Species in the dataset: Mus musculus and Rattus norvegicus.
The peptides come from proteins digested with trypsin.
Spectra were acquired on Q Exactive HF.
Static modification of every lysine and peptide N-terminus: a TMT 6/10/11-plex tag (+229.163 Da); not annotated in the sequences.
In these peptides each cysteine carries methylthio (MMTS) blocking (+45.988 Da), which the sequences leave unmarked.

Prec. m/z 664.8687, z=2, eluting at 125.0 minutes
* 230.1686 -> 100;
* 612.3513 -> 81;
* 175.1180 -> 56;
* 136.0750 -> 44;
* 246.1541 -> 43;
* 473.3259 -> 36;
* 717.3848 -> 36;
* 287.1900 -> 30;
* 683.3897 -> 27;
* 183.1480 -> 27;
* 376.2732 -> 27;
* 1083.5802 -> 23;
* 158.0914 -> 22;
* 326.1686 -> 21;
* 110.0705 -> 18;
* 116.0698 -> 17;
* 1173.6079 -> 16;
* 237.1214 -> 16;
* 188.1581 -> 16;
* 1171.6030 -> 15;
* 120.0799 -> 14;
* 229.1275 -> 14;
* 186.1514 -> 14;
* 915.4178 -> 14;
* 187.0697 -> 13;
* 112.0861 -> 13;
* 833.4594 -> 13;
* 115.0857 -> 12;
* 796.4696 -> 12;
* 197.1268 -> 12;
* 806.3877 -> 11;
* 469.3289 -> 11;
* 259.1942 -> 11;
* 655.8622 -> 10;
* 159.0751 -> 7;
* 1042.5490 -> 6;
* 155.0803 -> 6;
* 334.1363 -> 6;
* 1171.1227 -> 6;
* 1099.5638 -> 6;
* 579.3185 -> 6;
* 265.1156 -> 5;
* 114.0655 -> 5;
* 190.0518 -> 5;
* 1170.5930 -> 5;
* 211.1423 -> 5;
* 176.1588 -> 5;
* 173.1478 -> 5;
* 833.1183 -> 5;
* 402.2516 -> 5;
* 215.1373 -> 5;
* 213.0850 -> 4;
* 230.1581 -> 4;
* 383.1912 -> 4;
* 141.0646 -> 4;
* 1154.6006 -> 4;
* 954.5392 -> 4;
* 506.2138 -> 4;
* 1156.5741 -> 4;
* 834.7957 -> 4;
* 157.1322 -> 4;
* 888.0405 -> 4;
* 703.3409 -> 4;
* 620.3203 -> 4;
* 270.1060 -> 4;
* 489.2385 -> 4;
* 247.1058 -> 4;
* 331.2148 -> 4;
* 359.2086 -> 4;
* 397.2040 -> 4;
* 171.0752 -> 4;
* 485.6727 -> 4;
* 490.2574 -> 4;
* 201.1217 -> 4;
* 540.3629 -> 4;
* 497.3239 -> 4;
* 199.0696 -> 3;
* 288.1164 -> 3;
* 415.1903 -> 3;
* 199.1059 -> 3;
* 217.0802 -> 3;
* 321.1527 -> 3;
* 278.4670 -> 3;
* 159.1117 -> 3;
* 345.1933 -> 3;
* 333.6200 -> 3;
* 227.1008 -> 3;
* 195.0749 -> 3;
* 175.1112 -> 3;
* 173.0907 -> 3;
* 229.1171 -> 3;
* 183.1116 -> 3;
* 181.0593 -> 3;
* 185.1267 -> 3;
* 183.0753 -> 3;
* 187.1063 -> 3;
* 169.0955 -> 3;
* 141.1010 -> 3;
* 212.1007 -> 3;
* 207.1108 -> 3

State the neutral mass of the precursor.
Subtract 1.00728 from the m/z and multiply the result by 2: 1327.723 Da.

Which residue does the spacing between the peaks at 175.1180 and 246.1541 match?
It works out to 71.0361, which fits alanine (A) (residue mass 71.0371).

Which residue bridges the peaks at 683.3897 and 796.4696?
gap=113.0799; residue=leucine or isoleucine (L/I); residue mass=113.0841

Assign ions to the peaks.
175.1180 y1 +R, 246.1541 y2 +A, 717.3848 y7, 1042.5490 y10 +PID, 287.1900 b1 +G, 497.3239 b3 +PI, 612.3513 b4 +D, 683.3897 b5 +A, 796.4696 b6 +I, 954.5392 b8 +TG, 1083.5802 b9 +E, 158.0914 y1-17, 229.1275 y2-17, 415.1903 y4-17, 259.1942 a1, 469.3289 a3, 655.8622 parent-18^2+, 270.1060 int. TGE-18, 288.1164 int. TGE, 326.1686 int. PID, 397.2040 int. PIDA, 112.0861 imm(R-17), 230.1686 whole tag

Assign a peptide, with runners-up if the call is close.
GPIDAITGEAR
Probability correct: 99%

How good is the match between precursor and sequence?
The theoretical value, m/z 664.8722, yields a relative error of -5.3 ppm.

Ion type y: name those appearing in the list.
y1, y2, y7 and y10.

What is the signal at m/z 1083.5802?
The annotation at m/z 1083.5802 is b9, which stands for the first 9 residues (GPIDAITGE), charge 1+.